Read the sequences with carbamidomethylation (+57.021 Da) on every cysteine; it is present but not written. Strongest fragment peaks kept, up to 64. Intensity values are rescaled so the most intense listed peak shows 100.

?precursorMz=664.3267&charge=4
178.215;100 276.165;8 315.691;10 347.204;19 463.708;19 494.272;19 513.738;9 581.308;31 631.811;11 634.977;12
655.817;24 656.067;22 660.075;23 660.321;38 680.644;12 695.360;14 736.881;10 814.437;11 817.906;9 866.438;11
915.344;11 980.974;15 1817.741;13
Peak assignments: y(2)+ at 276.165; y(3)+ at 347.204; b(8)++ at 463.708; y(4)+ at 494.272; y(5)+ at 581.308; b(16)+++ at 634.977; parent-NH3++++ at 660.075; parent-NH3++++ 13C at 660.321
Sequence: ERHPGSFDVVHVK(+114.04)DANGNSFATR (fairly high)
Mods: a diglycine remnant of ubiquitin on K13
Molecular formula: C113H172N38O37
Precursor error: +1.2 ppm
Matched intensity: 37%
Cleavages seen: 6 of 22
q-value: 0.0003
Precursor neutral mass: 2653.278 Da
Order not fixed by the main ion series: E1-D8, V9-N16, G17-N18, T22-R23

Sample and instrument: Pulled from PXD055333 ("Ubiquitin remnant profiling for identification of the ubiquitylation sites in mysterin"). Source species: Homo sapiens. Sample details: strain: HEK293T; material: cells; genotype: mysterin wild type overexpression; extract: K-ε-GG ubiquitin remnant peptide enrichment. Cleavage enzyme: trypsin. Tandem mass spectra were obtained on Orbitrap Fusion Lumos by means of HCD fragmentation.